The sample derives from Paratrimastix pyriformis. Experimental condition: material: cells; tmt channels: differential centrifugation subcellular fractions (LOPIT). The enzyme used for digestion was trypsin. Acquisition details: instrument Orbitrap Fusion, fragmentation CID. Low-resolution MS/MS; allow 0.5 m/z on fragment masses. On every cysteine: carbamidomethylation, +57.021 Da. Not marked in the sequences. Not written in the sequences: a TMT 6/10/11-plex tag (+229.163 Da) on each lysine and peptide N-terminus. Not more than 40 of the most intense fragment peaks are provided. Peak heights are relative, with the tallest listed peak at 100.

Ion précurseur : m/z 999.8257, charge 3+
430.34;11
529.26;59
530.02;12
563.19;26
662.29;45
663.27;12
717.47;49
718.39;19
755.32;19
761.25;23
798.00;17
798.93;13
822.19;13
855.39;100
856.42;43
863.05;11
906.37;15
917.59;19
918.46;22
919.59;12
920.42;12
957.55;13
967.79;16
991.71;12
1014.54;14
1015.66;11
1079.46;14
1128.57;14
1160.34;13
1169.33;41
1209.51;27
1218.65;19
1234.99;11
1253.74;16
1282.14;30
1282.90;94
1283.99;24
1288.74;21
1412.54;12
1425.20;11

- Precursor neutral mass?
  In daltons, 2996.455, from (m/z − 1.00728) × 3.

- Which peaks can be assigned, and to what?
  y_4+: 563.19
y_5+: 662.29
y_6+: 761.25
y_8+: 957.55
y_9+: 1014.54
y_10+: 1128.57
y_21++: 1234.99
b_2+: 430.34
b_3+: 529.26
b_5+: 755.32
b_6+: 918.46
b_13++: 855.39
b_23++: 1412.54
y_5+ isotope: 663.27
b_6+ isotope: 919.59

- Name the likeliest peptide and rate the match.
  TVVPEYTSM[Oxidation]VDELCNGPVVVCEVR - confident

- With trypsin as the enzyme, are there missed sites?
  No missed sites.

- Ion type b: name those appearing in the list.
  b2, b3, b5, b6, b13 and b23.

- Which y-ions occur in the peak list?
  y4, y5, y6, y8, y9, y10 and y21.

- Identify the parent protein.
  Nucleoside diphosphate kinase 7 (PAPYR_830, A0ABQ8UVA2), residues 291 to 314.